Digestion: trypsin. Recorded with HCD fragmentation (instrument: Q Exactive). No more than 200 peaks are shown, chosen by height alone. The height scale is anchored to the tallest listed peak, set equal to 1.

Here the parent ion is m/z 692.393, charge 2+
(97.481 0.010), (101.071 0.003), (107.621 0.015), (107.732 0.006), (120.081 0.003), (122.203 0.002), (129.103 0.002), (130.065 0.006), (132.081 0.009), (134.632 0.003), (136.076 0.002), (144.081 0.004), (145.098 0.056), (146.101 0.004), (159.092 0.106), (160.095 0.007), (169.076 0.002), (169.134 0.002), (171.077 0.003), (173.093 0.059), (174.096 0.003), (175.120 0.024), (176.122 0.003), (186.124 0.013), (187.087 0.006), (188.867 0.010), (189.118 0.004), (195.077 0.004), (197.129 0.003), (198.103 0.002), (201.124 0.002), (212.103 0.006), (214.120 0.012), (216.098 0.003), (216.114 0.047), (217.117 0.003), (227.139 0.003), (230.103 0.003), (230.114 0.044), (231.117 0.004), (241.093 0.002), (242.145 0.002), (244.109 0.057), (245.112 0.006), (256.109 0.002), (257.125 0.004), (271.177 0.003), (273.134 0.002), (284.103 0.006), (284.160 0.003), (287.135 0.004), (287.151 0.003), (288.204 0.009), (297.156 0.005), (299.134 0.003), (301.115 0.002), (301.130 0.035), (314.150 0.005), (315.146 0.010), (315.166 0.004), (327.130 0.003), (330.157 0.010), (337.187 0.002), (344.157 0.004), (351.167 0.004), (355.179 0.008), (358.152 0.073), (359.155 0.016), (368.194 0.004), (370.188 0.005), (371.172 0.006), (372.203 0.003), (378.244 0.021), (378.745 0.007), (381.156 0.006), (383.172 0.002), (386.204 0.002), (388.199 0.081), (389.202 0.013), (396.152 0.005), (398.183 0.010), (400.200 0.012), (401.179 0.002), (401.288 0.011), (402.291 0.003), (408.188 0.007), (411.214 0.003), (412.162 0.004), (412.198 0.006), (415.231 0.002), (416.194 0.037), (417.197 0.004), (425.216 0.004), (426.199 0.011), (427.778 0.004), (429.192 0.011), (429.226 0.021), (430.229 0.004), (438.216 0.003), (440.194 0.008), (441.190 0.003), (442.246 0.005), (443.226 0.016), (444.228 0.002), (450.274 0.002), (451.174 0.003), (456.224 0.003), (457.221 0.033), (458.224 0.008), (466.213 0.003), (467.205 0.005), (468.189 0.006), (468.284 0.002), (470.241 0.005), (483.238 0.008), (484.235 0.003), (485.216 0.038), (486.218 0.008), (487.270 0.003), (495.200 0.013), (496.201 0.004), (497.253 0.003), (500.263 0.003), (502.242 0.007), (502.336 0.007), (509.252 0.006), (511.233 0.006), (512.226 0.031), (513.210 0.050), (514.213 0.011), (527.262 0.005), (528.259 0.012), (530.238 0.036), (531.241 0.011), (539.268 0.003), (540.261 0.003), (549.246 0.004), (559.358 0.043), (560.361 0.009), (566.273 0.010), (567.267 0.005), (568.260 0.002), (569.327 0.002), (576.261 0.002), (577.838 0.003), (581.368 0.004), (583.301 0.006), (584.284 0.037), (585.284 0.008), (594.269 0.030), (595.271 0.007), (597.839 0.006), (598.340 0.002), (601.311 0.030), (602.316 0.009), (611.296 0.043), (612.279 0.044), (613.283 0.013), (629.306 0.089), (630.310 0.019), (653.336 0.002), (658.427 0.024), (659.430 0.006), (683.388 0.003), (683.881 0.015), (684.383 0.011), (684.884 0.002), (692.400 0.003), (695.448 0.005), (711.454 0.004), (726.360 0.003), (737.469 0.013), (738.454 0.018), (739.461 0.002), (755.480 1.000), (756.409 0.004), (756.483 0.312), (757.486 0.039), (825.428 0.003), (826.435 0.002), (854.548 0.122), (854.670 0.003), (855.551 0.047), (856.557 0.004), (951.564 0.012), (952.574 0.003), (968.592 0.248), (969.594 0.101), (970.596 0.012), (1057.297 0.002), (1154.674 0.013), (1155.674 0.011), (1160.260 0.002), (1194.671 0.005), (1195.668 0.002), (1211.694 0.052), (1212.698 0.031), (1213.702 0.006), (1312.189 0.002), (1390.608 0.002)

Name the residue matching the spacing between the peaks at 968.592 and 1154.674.
Gap: 186.082 | Match: tryptophan (W) | Residue mass: 186.079

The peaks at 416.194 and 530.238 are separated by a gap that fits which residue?
Difference 114.044, in line with asparagine (N) (residue mass 114.043).

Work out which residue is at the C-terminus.
Arginine, i.e. R.

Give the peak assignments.
175.120 = y1 +R, 288.204 = y2 +L, 401.288 = y3 +L, 502.336 = y4 +T, 559.358 = y5 +G, 658.427 = y6 +V, 755.480 = y7 +P, 378.244 = y7 2+, 854.548 = y8 +V, 427.778 = y8 2+, 968.592 = y9 +N, 1154.674 = y10 +W, 577.838 = y10 2+, 1211.694 = y11 +G, 173.093 = b2 +TA, 230.114 = b3 +G, 416.194 = b4 +W, 530.238 = b5 +N, 629.306 = b6 +V, 726.360 = b7 +P, 825.428 = b8 +V, 271.177 = y2-NH3, 737.469 = y7-H2O, 738.454 = y7-NH3, 951.564 = y9-NH3, 569.327 = y10-NH3 2+, 1194.671 = y11-NH3, 597.839 = y11-NH3 2+, 212.103 = b3-H2O, 398.183 = b4-H2O, 512.226 = b5-H2O, 513.210 = b5-NH3, 611.296 = b6-H2O, 612.279 = b6-NH3, 145.098 = a2, 388.199 = a4, 502.242 = a5, 601.311 = a6, 683.388 = precursor-H2O 2+, 683.881 = precursor-NH3 2+, 169.134 = internal-VP-CO, 186.124 = internal-NV-CO, 197.129 = internal-VP, 214.120 = internal-NV, 216.114 = internal-GW-CO, 244.109 = internal-GW, 273.134 = internal-WN-CO, 301.130 = internal-WN, 315.146 = internal-AGW, 358.152 = internal-GWN, 400.200 = internal-WNV, 429.192 = internal-AGWN, 457.221 = internal-GWNV, 468.284 = internal-PVGTL, 497.253 = internal-WNVP, 581.368 = internal-PVGTLL, 159.092 = W immonium, 146.101 = a2 M+1, 160.095 = W immonium M+1, 174.096 = b2 M+1, 176.122 = y1 M+1, 217.117 = internal-GW-CO M+1, 231.117 = b3 M+1, 245.112 = internal-GW M+1, 359.155 = internal-GWN M+1, 378.745 = y7 2+ M+1, 389.202 = a4 M+1, 402.291 = y3 M+1, 417.197 = b4 M+1, 458.224 = internal-GWNV M+1, 514.213 = b5-NH3 M+1, 531.241 = b5 M+1, 560.361 = y5 M+1, 598.340 = y11-NH3 2+ M+1, 602.316 = a6 M+1, 613.283 = b6-NH3 M+1, 630.310 = b6 M+1, 659.430 = y6 M+1, 684.383 = precursor-NH3 2+ M+1, 684.884 = precursor-NH3 2+ M+2, 739.461 = y7-NH3 M+1, 756.483 = y7 M+1, 757.486 = y7 M+2, 826.435 = b8 M+1, 855.551 = y8 M+1, 856.557 = y8 M+2, 952.574 = y9-NH3 M+1, 969.594 = y9 M+1, 970.596 = y9 M+2, 1155.674 = y10 M+1, 1195.668 = y11-NH3 M+1, 1212.698 = y11 M+1, 1213.702 = y11 M+2

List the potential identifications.
TAGWNVPVGTLLR
Assignment confidence: 0.99
Other candidates: none

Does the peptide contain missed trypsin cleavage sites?
There are none.